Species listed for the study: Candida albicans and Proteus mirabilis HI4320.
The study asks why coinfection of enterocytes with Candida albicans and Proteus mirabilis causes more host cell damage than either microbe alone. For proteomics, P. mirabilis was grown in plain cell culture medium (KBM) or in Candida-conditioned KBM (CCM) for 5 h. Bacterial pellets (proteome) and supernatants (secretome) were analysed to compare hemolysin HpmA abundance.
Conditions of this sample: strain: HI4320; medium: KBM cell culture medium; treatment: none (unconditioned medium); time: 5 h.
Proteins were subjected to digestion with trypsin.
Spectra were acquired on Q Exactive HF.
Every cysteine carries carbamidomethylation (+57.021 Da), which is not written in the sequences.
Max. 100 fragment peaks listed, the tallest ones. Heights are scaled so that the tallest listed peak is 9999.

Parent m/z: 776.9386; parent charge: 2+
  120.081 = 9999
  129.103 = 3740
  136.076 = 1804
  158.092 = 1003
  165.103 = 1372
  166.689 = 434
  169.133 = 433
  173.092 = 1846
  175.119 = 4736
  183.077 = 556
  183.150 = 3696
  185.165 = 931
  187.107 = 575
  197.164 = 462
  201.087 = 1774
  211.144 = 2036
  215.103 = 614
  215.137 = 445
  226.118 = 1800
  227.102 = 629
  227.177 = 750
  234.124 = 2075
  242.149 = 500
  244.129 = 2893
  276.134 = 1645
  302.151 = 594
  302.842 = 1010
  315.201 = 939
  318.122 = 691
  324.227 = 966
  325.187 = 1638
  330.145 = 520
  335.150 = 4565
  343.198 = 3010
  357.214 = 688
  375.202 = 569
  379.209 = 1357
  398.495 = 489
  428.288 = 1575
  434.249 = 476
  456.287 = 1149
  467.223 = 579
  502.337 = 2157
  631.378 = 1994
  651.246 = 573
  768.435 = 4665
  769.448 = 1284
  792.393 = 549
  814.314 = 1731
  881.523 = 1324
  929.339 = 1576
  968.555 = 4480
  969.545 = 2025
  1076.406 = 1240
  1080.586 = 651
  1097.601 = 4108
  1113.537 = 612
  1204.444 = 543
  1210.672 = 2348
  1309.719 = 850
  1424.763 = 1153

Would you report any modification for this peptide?
No.

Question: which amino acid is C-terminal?
Arginine, symbol R.

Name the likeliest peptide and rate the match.
KDVIESIHETLIR, probability 99%

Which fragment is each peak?
| m/z | ion |
|---|---|
| 158.092 | y1-NH3 |
| 175.119 | y1 |
| 187.107 | DV-CO internal |
| 215.103 | DV internal |
| 226.118 | b2-H2O |
| 227.102 | b2-NH3 |
| 227.177 | LI internal |
| 244.129 | b2 |
| 315.201 | a3 |
| 325.187 | b3-H2O |
| 343.198 | b3 |
| 428.288 | a4 |
| 456.287 | b4 |
| 467.223 | ESIH internal |
| 502.337 | y4 |
| 631.378 | y5 |
| 768.435 | y6 |
| 881.523 | y7 |
| 968.555 | y8 |
| 1097.601 | y9 |
| 1210.672 | y10 |
| 1424.763 | y12 |

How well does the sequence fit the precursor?
Compared with the calculated m/z (776.9383), the error amounts to +0.4 ppm.